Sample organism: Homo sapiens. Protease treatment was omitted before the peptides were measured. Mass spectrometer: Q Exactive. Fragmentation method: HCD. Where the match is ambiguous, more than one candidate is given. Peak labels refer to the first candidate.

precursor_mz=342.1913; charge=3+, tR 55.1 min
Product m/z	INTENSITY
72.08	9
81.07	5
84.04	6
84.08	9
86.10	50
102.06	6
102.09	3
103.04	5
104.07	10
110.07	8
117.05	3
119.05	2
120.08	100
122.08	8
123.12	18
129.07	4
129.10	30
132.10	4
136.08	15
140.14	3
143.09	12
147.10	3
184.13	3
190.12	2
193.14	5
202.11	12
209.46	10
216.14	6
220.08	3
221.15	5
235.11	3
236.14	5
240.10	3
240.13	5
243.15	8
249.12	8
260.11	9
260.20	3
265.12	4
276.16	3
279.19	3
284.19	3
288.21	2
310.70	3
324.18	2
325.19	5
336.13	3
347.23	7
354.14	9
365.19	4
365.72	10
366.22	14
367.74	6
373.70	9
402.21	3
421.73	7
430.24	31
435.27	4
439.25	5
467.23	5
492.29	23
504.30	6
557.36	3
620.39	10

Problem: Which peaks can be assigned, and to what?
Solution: 84.04 = E-H2O immonium | 84.08 = K-NH3 immonium | 86.10 = L/I immonium | 102.06 = E immonium | 120.08 = F immonium | 132.10 = y1 | 249.12 = a2 | 288.21 = y2 | 310.70 = y5^2+ | 366.22 = y6-NH3^2+ | 430.24 = y7-H2O^2+ | 435.27 = y3 | 439.25 = y7^2+ | 492.29 = y4 | 620.39 = y5

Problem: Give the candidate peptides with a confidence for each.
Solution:
#1 FEQKGFRL (very likely, 95%)
Probable second peptide in the scan: SEHLPLSKL/3 at m/z 341.87, with 260.20 = y2 | 347.23 = y3 | 354.14 = b3 | 467.23 = b4 | 557.36 = y5